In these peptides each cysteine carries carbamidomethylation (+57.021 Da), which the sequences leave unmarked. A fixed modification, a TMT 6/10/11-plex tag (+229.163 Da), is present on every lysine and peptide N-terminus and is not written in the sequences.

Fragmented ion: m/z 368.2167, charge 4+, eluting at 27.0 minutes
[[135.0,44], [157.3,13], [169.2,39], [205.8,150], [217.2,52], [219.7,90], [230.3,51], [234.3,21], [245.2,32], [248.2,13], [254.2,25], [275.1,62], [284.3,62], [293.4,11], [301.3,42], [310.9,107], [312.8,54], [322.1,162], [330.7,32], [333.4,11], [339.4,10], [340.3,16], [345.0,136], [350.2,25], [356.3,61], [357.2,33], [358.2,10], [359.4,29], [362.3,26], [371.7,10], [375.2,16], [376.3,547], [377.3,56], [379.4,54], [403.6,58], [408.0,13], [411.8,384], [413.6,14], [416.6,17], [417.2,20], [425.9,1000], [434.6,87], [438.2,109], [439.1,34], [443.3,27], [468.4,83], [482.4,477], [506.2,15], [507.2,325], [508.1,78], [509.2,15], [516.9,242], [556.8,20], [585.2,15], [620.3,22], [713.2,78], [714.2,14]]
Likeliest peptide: AHFQHLMK, 99%
Modified residues: only the fixed ones | Chemical formula: C62[13C]8H110N16[15N]2O14S | Matched intensity: 69% | Cleavages seen: 7 of 7 | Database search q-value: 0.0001 | Neutral mass: 1468.838 Da | Residues whose order the peaks leave open: none
Matched peaks: {"b5++": 425.9, "y1": 376.3, "b6++": 482.4, "y2": 507.2, "y6++": 516.9, "b6+++": 322.1, "y6+++": 345.0, "b2": 438.2, "y3++": 310.9, "b2++": 219.7, "b4": 713.2, "y2 isotope": 508.1, "y1 isotope": 377.3, "y4++": 379.4, "b1": 301.3, "b2 isotope": 439.1, "y5++": 443.3, "y3": 620.3, "b4 isotope": 714.2}

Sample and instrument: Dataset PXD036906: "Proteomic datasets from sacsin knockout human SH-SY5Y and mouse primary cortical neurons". The biological source of the sample is Mus musculus. The protein sample was treated with trypsin for digestion. Fragmentation was carried out by CID. MS2 resolution: low (0.5 m/z tolerance).